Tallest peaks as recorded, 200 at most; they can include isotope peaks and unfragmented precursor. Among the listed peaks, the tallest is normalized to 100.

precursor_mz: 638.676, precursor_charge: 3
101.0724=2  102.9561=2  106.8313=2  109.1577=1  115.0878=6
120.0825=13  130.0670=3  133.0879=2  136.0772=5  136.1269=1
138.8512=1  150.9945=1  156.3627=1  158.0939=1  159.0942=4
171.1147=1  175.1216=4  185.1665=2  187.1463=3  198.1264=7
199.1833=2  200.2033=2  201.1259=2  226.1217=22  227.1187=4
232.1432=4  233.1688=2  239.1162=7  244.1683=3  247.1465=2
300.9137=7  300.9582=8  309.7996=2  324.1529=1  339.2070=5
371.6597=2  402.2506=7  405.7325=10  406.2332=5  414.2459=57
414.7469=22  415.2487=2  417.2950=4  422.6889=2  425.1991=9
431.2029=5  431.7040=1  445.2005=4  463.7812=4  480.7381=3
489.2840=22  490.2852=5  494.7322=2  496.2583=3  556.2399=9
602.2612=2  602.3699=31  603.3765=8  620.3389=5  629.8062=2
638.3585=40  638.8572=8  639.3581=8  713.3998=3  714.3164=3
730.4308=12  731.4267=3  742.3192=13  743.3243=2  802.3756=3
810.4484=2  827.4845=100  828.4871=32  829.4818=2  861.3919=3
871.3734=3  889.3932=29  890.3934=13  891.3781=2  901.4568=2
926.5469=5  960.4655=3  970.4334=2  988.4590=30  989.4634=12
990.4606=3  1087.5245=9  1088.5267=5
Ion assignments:
y1	175.12
y2	232.14
y4	402.25
y5	489.28
y6	602.37
y7	730.43
y8	827.48
y8++	414.25
y9	926.55
y9++	463.78
b2	239.12
b3	425.20
b4	556.24
b5	742.32
b5++	371.66
b6	889.39
b6++	445.20
b7	988.46
b7++	494.73
b8	1087.52
y1-NH3	158.09
y7-NH3	713.40
y8-NH3	810.45
y8-NH3++	405.73
b6-H2O	871.37
a6	861.39
a7	960.47
int(GL)	171.11
int(PQ-CO)	198.13
int(LS)	201.13
int(PQ)	226.12
int(FV)	247.15
int(PQL)	339.21
Imm-Q	101.07
Imm-F	120.08
Imm-W	159.09
y8-NH3++ 13C	406.23
y8++ 13C	414.75
y8++ 13C2	415.25
y5 13C	490.29
y6 13C	603.38
b5 13C	743.32
y8 13C	828.49
b6 13C	890.39
b7 13C	989.46
b7 13C2	990.46
b8 13C	1088.53
Best hit: THWMWFVVPQLSGLGR (0.99)
Explained intensity: 77%
Cleavages seen: 13 of 15
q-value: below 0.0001
Precursor neutral mass: 1913.006 Da
Stretches of unproven order: T1-H2, G13-L14

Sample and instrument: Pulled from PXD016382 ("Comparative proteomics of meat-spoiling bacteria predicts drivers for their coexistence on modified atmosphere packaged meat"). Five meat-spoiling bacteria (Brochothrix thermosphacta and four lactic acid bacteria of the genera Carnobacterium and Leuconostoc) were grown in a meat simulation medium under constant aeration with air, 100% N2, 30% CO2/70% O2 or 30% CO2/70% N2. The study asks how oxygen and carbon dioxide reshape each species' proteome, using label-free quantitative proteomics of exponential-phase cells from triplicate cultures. The digest was prepared with trypsin. How were the spectra acquired? On Q Exactive HF-X, using HCD.